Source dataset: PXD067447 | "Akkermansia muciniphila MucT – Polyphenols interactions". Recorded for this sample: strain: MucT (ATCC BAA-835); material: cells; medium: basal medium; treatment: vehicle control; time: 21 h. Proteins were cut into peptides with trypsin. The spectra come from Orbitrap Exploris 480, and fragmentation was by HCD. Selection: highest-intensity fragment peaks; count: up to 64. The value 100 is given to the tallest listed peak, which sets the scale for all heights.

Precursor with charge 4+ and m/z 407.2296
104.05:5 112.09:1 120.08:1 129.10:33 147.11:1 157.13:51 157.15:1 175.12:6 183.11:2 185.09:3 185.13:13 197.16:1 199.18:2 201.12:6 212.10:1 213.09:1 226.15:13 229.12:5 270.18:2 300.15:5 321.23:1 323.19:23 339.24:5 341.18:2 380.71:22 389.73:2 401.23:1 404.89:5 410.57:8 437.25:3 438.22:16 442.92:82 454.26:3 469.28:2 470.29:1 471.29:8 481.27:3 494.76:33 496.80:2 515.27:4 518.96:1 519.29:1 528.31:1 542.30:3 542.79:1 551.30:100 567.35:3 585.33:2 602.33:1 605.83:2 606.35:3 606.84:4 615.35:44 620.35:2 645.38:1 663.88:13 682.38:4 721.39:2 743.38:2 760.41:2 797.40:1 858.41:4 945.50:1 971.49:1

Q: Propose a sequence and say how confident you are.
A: AIDPKLIDDLNSRR 99%

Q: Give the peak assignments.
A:
mz,ion
112.09,immonium R-NH3
157.13,a2
175.12,y1
185.09,internal DP-CO
185.13,b2
201.12,internal ID-CO
213.09,internal DP
226.15,internal PK
229.12,internal ID
300.15,b3
323.19,y5++
339.24,internal PKL
341.18,internal DPK
380.71,y6++
401.23,y3-NH3
410.57,y10+++
438.22,y7++
442.92,y11+++
454.26,internal IDPK
470.29,internal KLID
481.27,y12+++
494.76,y8++
515.27,y4-NH3
518.96,y13+++
519.29,y13+++ iso1
542.30,y9-H2O++
542.79,y9-NH3++
551.30,y9++
567.35,internal PKLID
606.35,y10-H2O++
606.84,y10-NH3++
615.35,y10++
645.38,y5
663.88,y11++
682.38,internal PKLIDD
721.39,y12++
743.38,y6-NH3
760.41,y6
858.41,y7-NH3
971.49,y8-NH3